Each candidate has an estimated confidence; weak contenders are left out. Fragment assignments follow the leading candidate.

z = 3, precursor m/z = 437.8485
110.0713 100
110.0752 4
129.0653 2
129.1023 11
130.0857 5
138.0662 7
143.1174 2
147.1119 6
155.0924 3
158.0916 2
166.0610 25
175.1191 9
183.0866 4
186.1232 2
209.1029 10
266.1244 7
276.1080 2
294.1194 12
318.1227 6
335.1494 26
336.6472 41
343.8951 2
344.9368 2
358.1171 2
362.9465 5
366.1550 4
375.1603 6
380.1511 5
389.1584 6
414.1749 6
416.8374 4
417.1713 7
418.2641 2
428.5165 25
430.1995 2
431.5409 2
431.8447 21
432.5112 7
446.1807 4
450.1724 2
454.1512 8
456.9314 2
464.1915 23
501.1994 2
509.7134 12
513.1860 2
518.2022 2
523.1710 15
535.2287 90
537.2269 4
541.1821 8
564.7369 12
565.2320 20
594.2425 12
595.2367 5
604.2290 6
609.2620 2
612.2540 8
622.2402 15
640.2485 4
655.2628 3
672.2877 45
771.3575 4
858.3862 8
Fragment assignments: {"y1+ +R": 175.1191, "y2+ +C[Carbamidomethyl]": 335.1494, "y3+ +E": 464.1915, "y4+ +A": 535.2287, "y5+ +H": 672.2877, "y5++": 336.6472, "y6+ +V": 771.3575, "y7+ +S": 858.3862, "y8++ +C[Carbamidomethyl]": 509.7134, "b1+ +[Formyl]-H": 166.0610, "b2+ +Q": 294.1194, "b3+ +C[Carbamidomethyl]": 454.1512, "b4+ +S": 541.1821, "b5+ +V": 640.2485, "b6++ +H": 389.1584, "y1-NH3+": 158.0916, "y2-NH3+": 318.1227, "y3-H2O+": 446.1807, "y4-NH3+": 518.2022, "y5-NH3+": 655.2628, "y8-NH3++": 501.1994, "y9-H2O++": 564.7369, "y9-NH3++": 565.2320, "b2-H2O+": 276.1080, "b4-H2O+": 523.1710, "b5-H2O+": 622.2402, "b6-H2O++": 380.1511, "a1+": 138.0662, "a2+": 266.1244, "a4+": 513.1860, "a5+": 612.2540, "p-H2O+++": 431.8447, "int(HA)": 209.1029, "imm(H)": 110.0713}
Interpretation: [Formyl]-HQC[Carbamidomethyl]SVHAEC[Carbamidomethyl]R 90%
Mods: formylation on the N-terminus, carbamidomethylation on C3 and carbamidomethylation on C9
Elemental formula: C50H78N20O18S2
Calculated mass: 1310.5244 Da
Error: -0.6 ppm
Backbone bonds with an ion: 9 of 9
From protein: Nidogen-1 (NID1, P14543)
Location: 395-404
Neutral mass: 1310.524 Da

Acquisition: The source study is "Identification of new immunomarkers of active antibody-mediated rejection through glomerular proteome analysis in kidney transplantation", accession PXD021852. Organism(s): Homo sapiens. The sample: material: laser-microdissected glomeruli from FFPE kidney allograft biopsy. The peptides result from digestion with trypsin. Instrument: Orbitrap Fusion Lumos.